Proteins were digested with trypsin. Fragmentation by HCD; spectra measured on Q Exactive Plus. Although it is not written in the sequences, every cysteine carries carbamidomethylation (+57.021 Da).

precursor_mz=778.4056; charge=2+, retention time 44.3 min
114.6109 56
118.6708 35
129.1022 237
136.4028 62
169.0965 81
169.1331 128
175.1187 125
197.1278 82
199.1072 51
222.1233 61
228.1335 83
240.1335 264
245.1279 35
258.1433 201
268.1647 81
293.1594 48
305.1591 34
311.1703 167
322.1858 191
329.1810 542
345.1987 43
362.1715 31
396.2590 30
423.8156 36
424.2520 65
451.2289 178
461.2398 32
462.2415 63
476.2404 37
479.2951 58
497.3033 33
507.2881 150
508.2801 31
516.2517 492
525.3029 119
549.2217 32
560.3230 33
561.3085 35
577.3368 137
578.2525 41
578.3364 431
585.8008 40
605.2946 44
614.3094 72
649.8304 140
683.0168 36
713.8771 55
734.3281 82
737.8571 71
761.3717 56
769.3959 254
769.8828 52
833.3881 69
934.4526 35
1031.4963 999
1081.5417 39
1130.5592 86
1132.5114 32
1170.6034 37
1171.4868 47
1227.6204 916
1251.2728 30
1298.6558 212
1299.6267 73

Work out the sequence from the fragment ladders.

With m/z 778.4056 and charge 2+, the precursor has a neutral mass of 1554.797 Da.

y series, C-terminal residue first, counted from water plus a proton (19.018):
y1 175.1187: +156.1009 = R
y? 476.2404: +301.1217 = perhaps D + W (order unknown)
y? 605.2946: +129.0542 = E
y? 734.3281: +129.0335 = E
y? 833.3881: +99.0600 = V
y? 934.4526: +101.0645 = T
y? 1031.4963: +97.0437 = P
y? 1130.5592: +99.0629 = V
y? 1227.6204: +97.0612 = P
y? 1298.6558: +71.0354 = A
What remains between the final y ion and the whole peptide (MH+)? 257.15 = perhaps E + K, or R + T (order unknown)

In the b series, reading runs from the N-terminus and begins at a proton (1.007):
b2 258.1433: +257.1360 = perhaps A + W, or E + K, or R + T (order unknown)
b3 329.1810: +71.0377 = A
b5 525.3029: +196.1219 = perhaps P + V (order unknown)

Combined: {257.1360}APVPTVEE{301.1217}R. These steps give only the mass of each gap.

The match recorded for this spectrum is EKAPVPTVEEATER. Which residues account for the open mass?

The gap of 257.1360 is EK, calculated 257.138.
The gap of 301.1217 is ATE, calculated 301.127.
Its calculated mass is 1554.789 Da, and the precursor gives 1554.797.

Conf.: 0.99
What each peak is:
internal AP: 169.0965
internal PV-CO: 169.1331
y1: 175.1187
internal PV: 197.1278
internal PT: 199.1072
b2-H2O: 240.1335
b2: 258.1433
internal APV: 268.1647
b3-H2O: 311.1703
b3: 329.1810
internal KAPV: 396.2590
y4: 476.2404
a5: 497.3033
b5-H2O: 507.2881
b5-NH3: 508.2801
y9²⁺: 516.2517
b5: 525.3029
y5: 605.2946
y11²⁺: 614.3094
y12²⁺: 649.8304
y13²⁺: 713.8771
y6: 734.3281
precursor-H2O²⁺: 769.3959
precursor-NH3²⁺: 769.8828
y7: 833.3881
y8: 934.4526
y9: 1031.4963
y10: 1130.5592
y11: 1227.6204
y12: 1298.6558